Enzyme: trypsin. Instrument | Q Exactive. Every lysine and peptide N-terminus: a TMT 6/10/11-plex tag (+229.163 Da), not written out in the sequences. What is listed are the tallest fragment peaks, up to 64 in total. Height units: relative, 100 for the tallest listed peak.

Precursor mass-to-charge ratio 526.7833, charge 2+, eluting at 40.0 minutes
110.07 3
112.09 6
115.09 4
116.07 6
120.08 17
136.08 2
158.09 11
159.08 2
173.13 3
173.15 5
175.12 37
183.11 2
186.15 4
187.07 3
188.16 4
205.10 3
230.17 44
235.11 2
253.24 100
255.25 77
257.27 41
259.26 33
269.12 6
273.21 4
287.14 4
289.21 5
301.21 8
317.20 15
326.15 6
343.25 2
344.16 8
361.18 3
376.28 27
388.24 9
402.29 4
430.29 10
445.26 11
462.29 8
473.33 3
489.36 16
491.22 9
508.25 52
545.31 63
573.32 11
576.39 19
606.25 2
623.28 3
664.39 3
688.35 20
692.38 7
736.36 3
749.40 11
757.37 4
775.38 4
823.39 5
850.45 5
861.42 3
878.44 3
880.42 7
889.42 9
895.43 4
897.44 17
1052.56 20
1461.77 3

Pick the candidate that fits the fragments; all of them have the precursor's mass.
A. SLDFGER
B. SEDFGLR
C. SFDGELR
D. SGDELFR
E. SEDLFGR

Answer: A
Matched b and y ions per candidate: 11 for A, 4 for B, 4 for C, 4 for D and 4 for E.

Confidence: very strong, 99%
What each peak is: 112.09: immonium R-NH3, 120.08: immonium F, 158.09: y1-NH3, 175.12: y1, 230.17: intact tag, 287.14: y2-NH3, 289.21: a1, 317.20: b1, 344.16: y3-NH3, 361.18: y3, 402.29: a2, 430.29: b2, 491.22: y4-NH3, 508.25: y4, 545.31: b3, 606.25: y5-NH3, 623.28: y5, 664.39: a4, 692.38: b4, 736.36: y6, 749.40: b5, 850.45: a6, 878.44: b6, 1052.56: p
Probably mixed in: ASGQDSNLSLK, charge 3, m/z 526.64; its peaks: 376.28: y1, 388.24: b2, 445.26: b3, 489.36: y2, 573.32: b4, 576.39: y3, 688.35: b5, 775.38: b6, 889.42: b7